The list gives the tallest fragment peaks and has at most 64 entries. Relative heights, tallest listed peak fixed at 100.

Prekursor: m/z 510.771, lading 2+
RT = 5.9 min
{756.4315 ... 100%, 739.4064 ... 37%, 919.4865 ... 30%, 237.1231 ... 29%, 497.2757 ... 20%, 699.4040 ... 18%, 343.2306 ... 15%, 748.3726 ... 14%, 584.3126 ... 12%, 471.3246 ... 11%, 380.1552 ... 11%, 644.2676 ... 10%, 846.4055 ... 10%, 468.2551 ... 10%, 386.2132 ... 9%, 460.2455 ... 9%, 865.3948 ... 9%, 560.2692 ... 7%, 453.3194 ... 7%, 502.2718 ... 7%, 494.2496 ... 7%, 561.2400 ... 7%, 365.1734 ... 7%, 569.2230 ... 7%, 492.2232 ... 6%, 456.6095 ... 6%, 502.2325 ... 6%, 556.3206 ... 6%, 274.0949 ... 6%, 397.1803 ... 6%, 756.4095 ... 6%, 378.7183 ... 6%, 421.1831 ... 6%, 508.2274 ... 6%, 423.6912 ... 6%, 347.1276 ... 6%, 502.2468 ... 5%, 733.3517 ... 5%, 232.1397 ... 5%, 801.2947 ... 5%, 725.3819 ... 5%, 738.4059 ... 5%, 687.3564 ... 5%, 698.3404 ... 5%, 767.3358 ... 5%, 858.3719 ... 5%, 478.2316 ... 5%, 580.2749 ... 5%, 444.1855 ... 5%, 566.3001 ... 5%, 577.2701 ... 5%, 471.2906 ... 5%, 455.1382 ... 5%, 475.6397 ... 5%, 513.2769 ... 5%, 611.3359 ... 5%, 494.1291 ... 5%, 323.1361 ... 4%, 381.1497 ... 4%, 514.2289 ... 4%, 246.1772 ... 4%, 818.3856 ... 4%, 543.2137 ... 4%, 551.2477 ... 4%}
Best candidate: TYGNNKPVK
Posterior probability: 99%
Also possible: none
PTMs: none
Theoretical neutral mass: 1019.5400 Da
Bond coverage: 6 of 8
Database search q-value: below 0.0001
Residues whose order the peaks leave open: V8-K9
Marked peaks:
246.1772 → y2
343.2306 → y3
471.3246 → y4
699.4040 → y6
756.4315 → y7
378.7183 → y7(2+)
919.4865 → y8
460.2455 → y8(2+)
739.4064 → y7-17
237.1231 → a2

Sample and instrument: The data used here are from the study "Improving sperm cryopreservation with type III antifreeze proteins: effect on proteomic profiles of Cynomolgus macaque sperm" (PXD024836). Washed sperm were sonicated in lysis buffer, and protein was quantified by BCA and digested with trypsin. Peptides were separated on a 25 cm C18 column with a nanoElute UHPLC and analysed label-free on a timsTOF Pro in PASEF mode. Recorded for this sample: organism: Macaca fascicularis; material: sperm. Digest: trypsin. MS/MS acquired on timsTOF Pro.